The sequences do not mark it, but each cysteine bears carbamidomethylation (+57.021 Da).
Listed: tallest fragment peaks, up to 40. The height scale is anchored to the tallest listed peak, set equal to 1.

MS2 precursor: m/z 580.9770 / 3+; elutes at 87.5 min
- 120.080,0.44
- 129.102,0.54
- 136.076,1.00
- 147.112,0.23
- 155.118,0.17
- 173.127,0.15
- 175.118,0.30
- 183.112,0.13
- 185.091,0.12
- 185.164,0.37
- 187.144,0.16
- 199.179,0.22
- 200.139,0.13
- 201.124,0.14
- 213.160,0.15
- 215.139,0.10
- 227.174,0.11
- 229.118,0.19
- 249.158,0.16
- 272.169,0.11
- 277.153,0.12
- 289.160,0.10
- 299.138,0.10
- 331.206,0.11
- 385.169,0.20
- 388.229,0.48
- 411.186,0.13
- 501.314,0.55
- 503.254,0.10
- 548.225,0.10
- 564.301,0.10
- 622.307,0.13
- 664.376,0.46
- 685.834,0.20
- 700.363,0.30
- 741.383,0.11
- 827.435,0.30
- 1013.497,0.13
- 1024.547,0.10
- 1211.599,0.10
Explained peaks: imm(Y) 136.076; y4 501.314; y3 388.229; y5 664.376; internal IV-CO 185.164; y1 175.118; y6 827.435; a2 199.179; internal PTGE 385.169; internal LT-CO 187.144; internal YI-CO 249.158; internal IV 213.160; y8 1013.497; internal YI 277.153; b2 227.174; y2 289.160; internal LT 215.139; y10 1211.599
Top candidate: ILTTTPTGEYYIVNR (prob. 99%)
Modified residues: none
Formula: C79H125N19O25
Calculated mass: 1739.9094 Da
Explained intensity: 56%
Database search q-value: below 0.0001
Species: Bacillus atrophaeus
Order not fixed by the main ion series: P6-T7, G8-E9

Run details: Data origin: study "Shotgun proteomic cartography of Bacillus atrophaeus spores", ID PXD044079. The sample was obtained from Bacillus atrophaeus ATCC 9372. Experimental condition: strain: ATCC 9372; material: spores; extract: SDS-PAGE single band, trypsin digest. The proteins underwent trypsin digestion. Instrument used: Q Exactive HF.